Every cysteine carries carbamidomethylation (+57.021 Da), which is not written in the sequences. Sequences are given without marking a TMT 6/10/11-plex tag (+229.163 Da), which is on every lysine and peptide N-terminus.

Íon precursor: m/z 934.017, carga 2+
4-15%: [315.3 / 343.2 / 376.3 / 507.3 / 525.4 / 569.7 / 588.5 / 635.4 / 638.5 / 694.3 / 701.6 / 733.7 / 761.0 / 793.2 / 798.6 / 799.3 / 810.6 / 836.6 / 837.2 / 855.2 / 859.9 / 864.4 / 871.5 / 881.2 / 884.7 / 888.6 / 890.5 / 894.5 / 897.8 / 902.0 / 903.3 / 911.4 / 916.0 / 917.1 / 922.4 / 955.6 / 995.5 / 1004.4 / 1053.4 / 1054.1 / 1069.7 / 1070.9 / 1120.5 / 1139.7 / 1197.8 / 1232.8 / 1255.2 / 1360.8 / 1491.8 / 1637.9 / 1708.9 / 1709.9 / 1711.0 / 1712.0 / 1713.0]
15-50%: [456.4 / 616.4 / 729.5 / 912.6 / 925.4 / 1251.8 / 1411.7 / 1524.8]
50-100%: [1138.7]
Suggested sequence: LLCLPENYQMK
Match probability: 99%
Chemical formula: C78[13C]8H141N17[15N]2O22S2
Intensity explained: 60%
Cleavages seen: 9 of 10
Termini: one end was not made by the enzyme
Labelled peaks:
376.3  y1
507.3  y2
635.4  y3
912.6  y5
1138.7  y7
1251.8  y8
1411.7  y9
1524.8  y10
343.2  b1
456.4  b2
616.4  b3
729.5  b4
955.6  b6
1069.7  b7
1232.8  b8
1360.8  b9
1491.8  b10
894.5  y5-H2O
315.3  a1
588.5  a3
701.6  a4
798.6  y4 or a5
925.4  precursor-H2O^2+
1070.9  b7 iso1
1139.7  y7 iso1

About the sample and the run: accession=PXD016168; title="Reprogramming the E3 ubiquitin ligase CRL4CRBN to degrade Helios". The sample under study is from Homo sapiens. Proteins were subjected to digestion with trypsin. The mass spectrometer used was Orbitrap Fusion Lumos, with CID as the fragmentation method. Fragment tolerance: 0.5 m/z.